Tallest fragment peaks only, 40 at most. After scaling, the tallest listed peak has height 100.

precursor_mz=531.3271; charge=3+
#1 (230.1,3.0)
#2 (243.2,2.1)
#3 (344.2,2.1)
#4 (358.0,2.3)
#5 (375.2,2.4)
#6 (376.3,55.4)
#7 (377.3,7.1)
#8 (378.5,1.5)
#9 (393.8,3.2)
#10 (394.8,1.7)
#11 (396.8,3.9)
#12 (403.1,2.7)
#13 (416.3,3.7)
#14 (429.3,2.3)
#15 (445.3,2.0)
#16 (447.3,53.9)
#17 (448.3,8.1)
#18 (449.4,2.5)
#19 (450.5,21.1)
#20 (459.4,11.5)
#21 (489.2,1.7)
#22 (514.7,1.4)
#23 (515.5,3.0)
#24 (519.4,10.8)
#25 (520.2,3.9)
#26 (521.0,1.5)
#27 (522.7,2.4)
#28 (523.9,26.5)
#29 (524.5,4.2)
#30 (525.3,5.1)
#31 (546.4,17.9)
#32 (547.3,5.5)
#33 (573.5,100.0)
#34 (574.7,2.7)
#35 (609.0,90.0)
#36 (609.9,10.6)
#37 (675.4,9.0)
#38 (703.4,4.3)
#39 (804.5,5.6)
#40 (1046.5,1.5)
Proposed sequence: [+229.1629]-TSSVVTLEVAK[+229.1629] [99%]
Modifications: a TMT 6/10/11-plex tag on the N-terminus and a TMT 6/10/11-plex tag on K11
Monoisotopic mass: 1590.9598 Da
Precursor error: -0.2 ppm
Bonds covered: 6 of 10
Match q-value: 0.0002
Order not shown by the fragments: T1-V5
Matched peaks: 573.5 [b9(2+)], 609.0 [b10(2+)], 376.3 [y1], 447.3 [y2], 523.9 [b8(2+)], 450.5 [b7-H2O(2+)], 546.4 [y3], 459.4 [b7(2+)], 675.4 [y4], 448.3 [y2+i], 377.3 [y1+i], 804.5 [b6], 547.3 [y3+i], 703.4 [b5], 393.8 [b6-H2O(2+)], 429.3 [y2-H2O]

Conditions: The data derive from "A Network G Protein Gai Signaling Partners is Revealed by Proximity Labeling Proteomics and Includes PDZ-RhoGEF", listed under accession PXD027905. The sample was sourced from Homo sapiens. The proteins underwent trypsin digestion. Acquisition: CID on Orbitrap Fusion. Fragment masses are of low resolution, good to about 0.5 m/z.